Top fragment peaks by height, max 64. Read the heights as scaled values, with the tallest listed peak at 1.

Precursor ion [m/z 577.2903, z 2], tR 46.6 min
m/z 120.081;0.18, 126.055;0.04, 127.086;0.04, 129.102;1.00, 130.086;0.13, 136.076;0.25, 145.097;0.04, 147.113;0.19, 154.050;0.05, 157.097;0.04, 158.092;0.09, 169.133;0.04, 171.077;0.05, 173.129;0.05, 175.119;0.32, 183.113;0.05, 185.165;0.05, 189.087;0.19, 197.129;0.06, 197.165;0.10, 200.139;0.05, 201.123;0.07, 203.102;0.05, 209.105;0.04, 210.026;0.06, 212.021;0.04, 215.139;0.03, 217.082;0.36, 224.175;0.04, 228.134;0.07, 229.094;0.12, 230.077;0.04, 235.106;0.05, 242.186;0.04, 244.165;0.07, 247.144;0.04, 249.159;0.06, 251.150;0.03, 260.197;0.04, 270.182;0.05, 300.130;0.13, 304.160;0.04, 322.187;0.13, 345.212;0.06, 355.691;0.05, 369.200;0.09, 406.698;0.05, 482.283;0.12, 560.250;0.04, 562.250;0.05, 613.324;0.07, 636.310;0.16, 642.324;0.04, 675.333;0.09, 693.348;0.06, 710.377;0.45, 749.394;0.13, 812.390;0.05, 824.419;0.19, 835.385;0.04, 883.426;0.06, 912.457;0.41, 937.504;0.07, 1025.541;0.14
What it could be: {"SEINPMLGHR": 0.99}
Molecular formula: C48H80N16O15S
Calculated mass: 1152.5710 Da
Precursor error: -4.3 ppm
Explained intensity: 29%
Bonds covered: 7 of 9
Protein: Pyruvate, phosphate dikinase (TDE_0844, Q73PF5)
Protein positions: 650-659
Measured neutral mass: 1152.566 Da
Order taken from the database: S1-E2, G8-H9
Peak identities:
mz,ion
158.092,y1-NH3
175.119,y1
189.087,a2
217.082,b2
355.691,y6++
369.200,y3
482.283,y4
613.324,y5
693.348,y6-NH3
710.377,y6
824.419,y7
937.504,y8

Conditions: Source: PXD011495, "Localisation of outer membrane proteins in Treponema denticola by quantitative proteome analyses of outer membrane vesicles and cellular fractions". The biological source of the sample is Treponema denticola ATCC 35405. Sample conditions: strain: ATCC 35405. Proteins were digested with trypsin. Measured on Q Exactive.